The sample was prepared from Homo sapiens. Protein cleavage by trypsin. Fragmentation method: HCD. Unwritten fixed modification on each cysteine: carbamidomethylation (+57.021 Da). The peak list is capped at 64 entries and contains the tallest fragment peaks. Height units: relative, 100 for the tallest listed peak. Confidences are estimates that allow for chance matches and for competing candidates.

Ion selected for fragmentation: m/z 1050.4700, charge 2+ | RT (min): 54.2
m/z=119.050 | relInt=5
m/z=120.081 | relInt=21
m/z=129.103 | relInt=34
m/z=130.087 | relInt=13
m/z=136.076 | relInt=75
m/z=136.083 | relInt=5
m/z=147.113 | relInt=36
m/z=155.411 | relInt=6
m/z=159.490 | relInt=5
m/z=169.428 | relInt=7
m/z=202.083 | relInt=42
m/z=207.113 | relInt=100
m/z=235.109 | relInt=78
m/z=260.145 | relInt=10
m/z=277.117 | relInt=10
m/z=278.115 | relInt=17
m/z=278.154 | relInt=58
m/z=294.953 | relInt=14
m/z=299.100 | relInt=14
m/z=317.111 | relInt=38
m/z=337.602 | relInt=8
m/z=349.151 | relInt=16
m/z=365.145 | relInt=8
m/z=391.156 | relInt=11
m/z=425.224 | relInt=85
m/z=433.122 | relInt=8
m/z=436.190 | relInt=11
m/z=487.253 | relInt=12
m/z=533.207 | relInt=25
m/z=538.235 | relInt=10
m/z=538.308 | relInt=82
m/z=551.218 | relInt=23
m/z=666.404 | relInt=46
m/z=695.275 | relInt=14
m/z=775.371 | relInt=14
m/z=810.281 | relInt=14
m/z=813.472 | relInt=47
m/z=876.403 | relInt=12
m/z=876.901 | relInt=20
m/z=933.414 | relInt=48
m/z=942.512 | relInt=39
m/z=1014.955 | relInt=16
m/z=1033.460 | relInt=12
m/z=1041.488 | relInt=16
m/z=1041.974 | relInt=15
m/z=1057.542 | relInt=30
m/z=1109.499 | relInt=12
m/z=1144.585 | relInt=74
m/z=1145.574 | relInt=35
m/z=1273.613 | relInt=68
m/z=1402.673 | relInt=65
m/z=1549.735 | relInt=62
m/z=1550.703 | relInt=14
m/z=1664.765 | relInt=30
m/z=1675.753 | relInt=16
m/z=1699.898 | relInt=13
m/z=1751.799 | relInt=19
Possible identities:
1) AYNSDFEESDEFKLFMK, probability 99%
PTMs: none | Molecular formula: C95H134N20O32S | Monoisotopic mass: 2098.9194 Da | Mass error: +2.9 ppm | Share of listed intensity explained: 86% | Source protein: BMP/retinoic acid-inducible neural-specific protein 3 (BRINP3, Q76B58) | Protein positions: 312-328 | Species: Homo sapiens | Measured neutral mass: 2098.925 Da | Residues the ladder does not order: none
Labelled peaks:
| m/z | ion |
|---|---|
| 147.11 | y_1 |
| 278.15 | y_2 |
| 425.22 | y_3 |
| 538.31 | y_4 |
| 666.40 | y_5 |
| 813.47 | y_6 |
| 942.51 | y_7 |
| 1057.54 | y_8 |
| 1144.59 | y_9 |
| 1273.61 | y_10 |
| 1402.67 | y_11 |
| 1549.74 | y_12 |
| 775.37 | y_12^2+ |
| 1664.77 | y_13 |
| 1751.80 | y_14 |
| 876.40 | y_14^2+ |
| 933.41 | y_15^2+ |
| 1014.96 | y_16^2+ |
| 235.11 | b_2 |
| 349.15 | b_3 |
| 436.19 | b_4 |
| 551.22 | b_5 |
| 129.10 | y_1-H2O |
| 130.09 | y_1-NH3 |
| 260.15 | y_2-H2O |
| 533.21 | b_5-H2O |
| 207.11 | a_2 |
| 1041.97 | parent-NH3^2+ |
| 202.08 | NS internal |
| 277.12 | FE internal |
| 278.12 | YN internal |
| 299.10 | NSD-H2O internal |
| 317.11 | NSD internal |
| 365.15 | YNS internal |
| 120.08 | Imm-F |
| 136.08 | Imm-Y |
| 876.90 | y_14^2+ iso1 |